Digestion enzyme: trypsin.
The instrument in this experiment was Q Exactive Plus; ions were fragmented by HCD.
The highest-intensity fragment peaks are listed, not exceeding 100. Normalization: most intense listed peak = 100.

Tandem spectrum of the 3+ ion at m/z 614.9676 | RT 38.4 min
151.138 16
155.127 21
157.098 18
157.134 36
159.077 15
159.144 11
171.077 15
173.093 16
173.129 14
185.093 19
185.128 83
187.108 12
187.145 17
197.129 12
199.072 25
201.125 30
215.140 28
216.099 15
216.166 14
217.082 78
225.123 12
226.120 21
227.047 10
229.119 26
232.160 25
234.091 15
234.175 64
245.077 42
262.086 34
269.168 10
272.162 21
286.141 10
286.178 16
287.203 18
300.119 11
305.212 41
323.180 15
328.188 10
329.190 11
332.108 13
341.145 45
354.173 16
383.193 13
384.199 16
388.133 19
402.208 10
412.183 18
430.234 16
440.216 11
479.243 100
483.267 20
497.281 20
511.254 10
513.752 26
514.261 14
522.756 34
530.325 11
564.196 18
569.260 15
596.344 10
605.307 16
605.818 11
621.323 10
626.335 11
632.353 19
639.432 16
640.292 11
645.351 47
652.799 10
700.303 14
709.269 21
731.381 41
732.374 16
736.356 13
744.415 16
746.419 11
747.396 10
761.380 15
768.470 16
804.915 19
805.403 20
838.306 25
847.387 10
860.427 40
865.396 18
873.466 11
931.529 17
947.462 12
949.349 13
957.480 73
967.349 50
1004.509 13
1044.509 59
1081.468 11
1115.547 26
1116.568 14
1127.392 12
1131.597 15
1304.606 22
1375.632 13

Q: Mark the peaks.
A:
m/z 234.175: b2 +TK(+4)
m/z 305.212: b3 +A
m/z 530.325: b5 +PQ
m/z 645.351: b6 +D
m/z 323.180: b6 2+
m/z 744.415: b7 +V
m/z 873.466: b8 +E
m/z 1004.509: b9 +M
m/z 626.335: b11 2+ +K(+4)D
m/z 747.396: b13 2+ +LE
m/z 804.915: b14 2+ +D
m/z 217.082: y2-H2O
m/z 332.108: y3-H2O
m/z 1081.468: y9-H2O
m/z 216.166: b2-H2O
m/z 287.203: b3-H2O
m/z 860.427: b15-H2O 2+

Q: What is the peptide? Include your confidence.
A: TK(+4)APQDVEMK(+4)DLEDES
How sure: near certain

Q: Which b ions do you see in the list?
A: b2, b3, b5, b6, b7, b8, b9, b11, b13 and b14.

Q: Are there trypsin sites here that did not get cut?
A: No.

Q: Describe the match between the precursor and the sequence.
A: Using the theoretical m/z of 614.9674, one obtains an error of +0.3 ppm.

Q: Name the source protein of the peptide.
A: Uncharacterized protein C11orf98 (C11orf98, E9PRG8), residues 108 to 123.